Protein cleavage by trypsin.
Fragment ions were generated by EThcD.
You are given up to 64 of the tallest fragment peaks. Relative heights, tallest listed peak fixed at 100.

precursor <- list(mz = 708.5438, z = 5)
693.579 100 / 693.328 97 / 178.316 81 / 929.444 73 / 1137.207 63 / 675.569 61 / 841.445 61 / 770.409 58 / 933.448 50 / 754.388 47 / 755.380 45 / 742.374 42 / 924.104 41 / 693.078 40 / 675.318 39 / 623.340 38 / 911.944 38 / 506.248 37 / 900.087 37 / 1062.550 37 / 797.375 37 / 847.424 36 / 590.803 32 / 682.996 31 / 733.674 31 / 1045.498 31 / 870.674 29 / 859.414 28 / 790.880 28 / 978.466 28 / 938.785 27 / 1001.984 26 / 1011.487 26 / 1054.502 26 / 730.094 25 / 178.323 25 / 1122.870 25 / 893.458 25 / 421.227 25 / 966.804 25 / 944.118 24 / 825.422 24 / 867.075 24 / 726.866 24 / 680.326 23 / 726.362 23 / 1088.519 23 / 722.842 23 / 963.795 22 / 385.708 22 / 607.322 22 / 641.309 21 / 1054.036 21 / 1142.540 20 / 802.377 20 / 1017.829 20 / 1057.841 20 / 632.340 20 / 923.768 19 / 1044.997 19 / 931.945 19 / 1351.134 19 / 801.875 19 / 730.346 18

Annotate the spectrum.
[(623.340, "y5+"), (770.409, "y6+"), (385.708, "y6++"), (841.445, "y7+"), (421.227, "y7++"), (755.380, "y13++"), (931.945, "y16++"), (938.785, "y25+++"), (607.322, "z5+"), (754.388, "z6+"), (825.422, "z7+"), (859.414, "z15++"), (1044.997, "z18++"), (933.448, "z25+++"), (1057.841, "z28+++"), (900.087, "b24+++"), (923.768, "b25+++"), (506.248, "c4+"), (742.374, "c6+"), (590.803, "c10++"), (726.362, "c13++"), (790.880, "c14++"), (847.424, "c15++"), (911.944, "c16++"), (682.996, "c18+++"), (797.375, "c21+++"), (929.444, "c25+++"), (978.466, "c26+++"), (1011.487, "c27+++"), (1054.502, "c28+++"), (1137.207, "c30+++"), (726.866, "c13++ M+1"), (924.104, "b25+++ M+1"), (1045.498, "z18++ M+1")]

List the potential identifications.
VHDHHVSITHDGVEIESHDVEDPLAFVETFK
Confidence: 99%

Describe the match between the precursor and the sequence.
Against the calculated m/z of 708.5433, the error is +0.7 ppm.

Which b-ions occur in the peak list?
b24 and b25.

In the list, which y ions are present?
y5, y6, y7, y13, y16 and y25.

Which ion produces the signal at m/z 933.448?
The peak at m/z 933.448 belongs to z25+++, i.e. the last 25 residues (SITHDGVEIESHDVEDPLAFVETFK), charge 3+.